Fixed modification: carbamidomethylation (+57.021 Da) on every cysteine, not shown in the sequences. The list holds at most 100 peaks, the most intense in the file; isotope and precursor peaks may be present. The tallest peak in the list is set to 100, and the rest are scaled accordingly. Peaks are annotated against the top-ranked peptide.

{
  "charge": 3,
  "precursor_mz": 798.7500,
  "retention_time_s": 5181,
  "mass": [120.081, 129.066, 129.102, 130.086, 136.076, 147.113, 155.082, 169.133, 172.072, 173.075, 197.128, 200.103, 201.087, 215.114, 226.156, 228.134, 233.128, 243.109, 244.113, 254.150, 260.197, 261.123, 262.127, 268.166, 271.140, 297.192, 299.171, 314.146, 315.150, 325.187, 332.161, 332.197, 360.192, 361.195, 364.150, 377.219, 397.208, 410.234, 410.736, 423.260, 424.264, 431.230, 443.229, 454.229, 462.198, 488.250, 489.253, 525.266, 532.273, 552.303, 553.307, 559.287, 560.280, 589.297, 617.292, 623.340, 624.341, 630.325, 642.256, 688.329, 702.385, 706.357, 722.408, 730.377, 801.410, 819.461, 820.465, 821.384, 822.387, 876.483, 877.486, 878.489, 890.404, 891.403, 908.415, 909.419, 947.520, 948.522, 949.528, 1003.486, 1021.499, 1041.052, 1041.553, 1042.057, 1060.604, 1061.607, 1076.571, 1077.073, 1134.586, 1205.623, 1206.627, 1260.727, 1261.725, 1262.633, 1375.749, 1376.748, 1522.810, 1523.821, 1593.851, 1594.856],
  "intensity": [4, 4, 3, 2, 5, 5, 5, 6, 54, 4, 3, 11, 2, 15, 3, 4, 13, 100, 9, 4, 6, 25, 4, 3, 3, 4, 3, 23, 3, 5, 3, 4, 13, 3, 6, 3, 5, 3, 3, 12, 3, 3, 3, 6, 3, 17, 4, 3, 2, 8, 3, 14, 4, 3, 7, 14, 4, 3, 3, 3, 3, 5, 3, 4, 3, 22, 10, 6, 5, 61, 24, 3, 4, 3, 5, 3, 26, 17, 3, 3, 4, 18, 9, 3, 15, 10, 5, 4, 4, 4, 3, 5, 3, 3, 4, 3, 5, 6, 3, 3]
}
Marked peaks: 147.113 = y1 | 260.197 = y2 | 423.260 = y3 | 552.303 = y4 | 623.340 = y5 | 722.408 = y6 | 819.461 = y7 | 410.234 = y7++ | 876.483 = y8 | 947.520 = y9 | 1060.604 = y10 | 1260.727 = y12 | 1375.749 = y13 | 1522.810 = y14 | 1593.851 = y15 | 1041.052 = y19++ | 1076.571 = y20++ | 172.072 = b2 | 243.109 = b3 | 314.146 = b4 | 129.102 = y1-H2O | 130.086 = y1-NH3 | 215.114 = a3 | 129.066 = internal GA | 155.082 = internal GP | 169.133 = internal PV-CO | 197.128 = internal PV | 200.103 = internal QA | 201.087 = internal AE | 228.134 = internal VQ | 233.128 = internal PY-CO | 254.150 = internal GPV | 261.123 = internal PY | 268.166 = internal PVA | 299.171 = internal VQA | 325.187 = internal AGPV | 332.161 = internal APY | 360.192 = internal PYV | 364.150 = internal AEY | 397.208 = internal PVAE | 431.230 = internal APYV | 462.198 = internal QAFD | 488.250 = internal PYVQ | 559.287 = internal PYVQA | 706.357 = internal PYVQAF | 120.081 = F immonium | 136.076 = Y immonium | 173.075 = b2 isotope | 244.113 = b3 isotope | 262.127 = internal PY isotope | 315.150 = b4 isotope | 361.195 = internal PYV isotope | 410.736 = y7++ isotope | 424.264 = y3 isotope | 489.253 = internal PYVQ isotope | 553.307 = y4 isotope | 624.341 = y5 isotope | 820.465 = y7 isotope | 877.486 = y8 isotope | 878.489 = y8 2nd isotope | 948.522 = y9 isotope | 949.528 = y9 2nd isotope | 1041.553 = y19++ isotope | 1042.057 = y19++ 2nd isotope | 1061.607 = y10 isotope | 1077.073 = y20++ isotope | 1261.725 = y12 isotope | 1376.748 = y13 isotope | 1523.821 = y14 isotope | 1594.856 = y15 isotope
Candidates:
1) [Carbamyl]-AGAAPYVQAFDSLLAGPVAEYLK: 99%
Mods: carbamylation on the N-terminus
Formula: C111H168N26O33
Monoisotopic mass: 2393.2267 Da
Error: +0.6 ppm
Backbone bonds with an ion: 17 of 22
Stretches of unproven order: A1-G2, P5-Q8, S12-L13

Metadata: Taxonomy: Homo sapiens. Experimental condition: clinical group: histologically normal; time: adult; material: monocytes; extract: basic reversed-phase peptide fractionation; method: basic reversed-phase fractionation, LTQ Orbitrap Elite; fraction: 05. The digesting enzyme was trypsin. Precursors were fragmented using HCD.